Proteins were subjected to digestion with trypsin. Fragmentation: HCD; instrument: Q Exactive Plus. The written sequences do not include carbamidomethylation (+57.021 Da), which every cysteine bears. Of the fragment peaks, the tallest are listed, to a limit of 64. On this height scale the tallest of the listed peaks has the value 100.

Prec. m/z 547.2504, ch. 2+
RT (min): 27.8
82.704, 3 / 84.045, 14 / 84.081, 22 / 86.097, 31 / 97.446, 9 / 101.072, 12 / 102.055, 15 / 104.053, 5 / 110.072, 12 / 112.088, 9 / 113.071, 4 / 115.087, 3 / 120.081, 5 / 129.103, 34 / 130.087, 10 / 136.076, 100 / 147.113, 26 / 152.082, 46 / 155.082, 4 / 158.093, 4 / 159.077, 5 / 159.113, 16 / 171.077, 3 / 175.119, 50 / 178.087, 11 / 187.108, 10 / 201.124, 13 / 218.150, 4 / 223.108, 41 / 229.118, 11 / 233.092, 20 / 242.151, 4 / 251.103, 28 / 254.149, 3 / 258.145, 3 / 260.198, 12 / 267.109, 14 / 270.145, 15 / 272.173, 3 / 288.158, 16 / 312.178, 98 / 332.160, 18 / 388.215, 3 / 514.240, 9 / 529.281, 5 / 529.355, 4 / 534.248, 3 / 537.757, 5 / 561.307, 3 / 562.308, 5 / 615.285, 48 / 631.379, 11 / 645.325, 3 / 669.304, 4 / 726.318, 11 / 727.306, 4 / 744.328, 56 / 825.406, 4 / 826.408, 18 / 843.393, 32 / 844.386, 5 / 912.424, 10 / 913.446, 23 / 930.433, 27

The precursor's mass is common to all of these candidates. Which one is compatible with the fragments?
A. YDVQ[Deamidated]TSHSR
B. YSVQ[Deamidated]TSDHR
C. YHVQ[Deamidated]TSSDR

Answer: B
Per candidate, the matched b and y ions number 2 for A, 8 for B and 2 for C.

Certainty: confident
Ions assigned: y1 = 175.119, y2 = 312.178, y4 = 514.240, y5 = 615.285, y6 = 744.328, y7 = 843.393, y8 = 930.433, b2 = 251.103, y1-17 = 158.093, y6-18 = 726.318, y6-17 = 727.306, y8-18 = 912.424, b2-18 = 233.092, b3-18 = 332.160, a2 = 223.108, SV-28 internal = 159.113, SV internal = 187.108, VQ[Deamidated]-28 internal = 201.124, VQ[Deamidated] internal = 229.118, H immonium = 110.072, R-17 immonium = 112.088, Y immonium = 136.076